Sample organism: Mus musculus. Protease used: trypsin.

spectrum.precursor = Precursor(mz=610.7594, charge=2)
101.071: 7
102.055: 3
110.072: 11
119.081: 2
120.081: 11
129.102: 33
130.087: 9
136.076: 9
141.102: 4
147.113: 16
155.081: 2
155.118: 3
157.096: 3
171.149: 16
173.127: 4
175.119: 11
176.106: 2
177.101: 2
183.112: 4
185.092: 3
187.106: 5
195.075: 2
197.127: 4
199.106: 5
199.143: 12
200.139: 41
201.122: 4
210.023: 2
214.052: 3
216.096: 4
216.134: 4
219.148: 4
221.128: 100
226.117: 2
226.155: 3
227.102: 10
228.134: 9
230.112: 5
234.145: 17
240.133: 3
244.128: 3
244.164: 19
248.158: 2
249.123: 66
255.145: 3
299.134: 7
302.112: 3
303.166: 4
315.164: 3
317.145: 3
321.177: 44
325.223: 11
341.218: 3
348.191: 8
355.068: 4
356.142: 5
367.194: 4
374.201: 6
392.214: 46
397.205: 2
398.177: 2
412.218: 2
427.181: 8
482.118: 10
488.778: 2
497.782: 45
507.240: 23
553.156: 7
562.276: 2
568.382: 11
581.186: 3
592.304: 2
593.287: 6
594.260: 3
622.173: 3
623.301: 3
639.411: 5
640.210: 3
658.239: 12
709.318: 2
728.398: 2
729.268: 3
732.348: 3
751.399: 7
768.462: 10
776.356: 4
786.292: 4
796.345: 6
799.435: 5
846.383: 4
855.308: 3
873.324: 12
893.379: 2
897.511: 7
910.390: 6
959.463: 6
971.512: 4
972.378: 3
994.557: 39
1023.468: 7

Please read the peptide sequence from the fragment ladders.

Precursor m/z 610.7594, charge 2+, neutral mass 1219.504 Da.

y ions, from the C-terminus, starting at water plus a proton (19.018):
y1 147.113: +128.095 = K
y2 234.145: +87.032 = S
y3 321.177: +87.032 = S
y4 392.214: +71.037 = A
y5 507.240: +115.026 = D
y6 658.239: +150.999 = C(+47.98)
y7 729.268: +71.029 = A
y8 786.292: +57.024 = G
y9 873.324: +87.032 = S
From the last y ion to the whole peptide (MH+): 347.19 = residues not identified by this step

Start at 1.007 (a proton) and follow the b series from the N-terminus:
b2 249.123: +248.116 = a gap (could be F + T, in either order)
b3 348.191: +99.068 = V

The steps fix [248.116 Da]VSGAC[Trioxidation]DASSK, where a mass stands for residues that they leave open.

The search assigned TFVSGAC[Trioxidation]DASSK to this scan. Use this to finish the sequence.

- TF: calculated 248.116, observed 248.116
Calculated mass 1219.503 Da; observed 1219.504 Da.

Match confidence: good, 90%
Ion assignments:
  147.113 y1
  234.145 y2
  321.177 y3
  392.214 y4
  507.240 y5
  658.239 y6
  729.268 y7
  786.292 y8
  873.324 y9
  249.123 b2
  348.191 b3
  129.102 y1-H2O
  130.087 y1-NH3
  216.134 y2-H2O
  303.166 y3-H2O
  374.201 y4-H2O
  855.308 y9-H2O
  221.128 a2
  187.106 int(VS)
  216.096 int(SGA)
  226.117 int(VSG-H2O)
  244.128 int(VSG)
  315.164 int(VSGA)
  120.081 imm F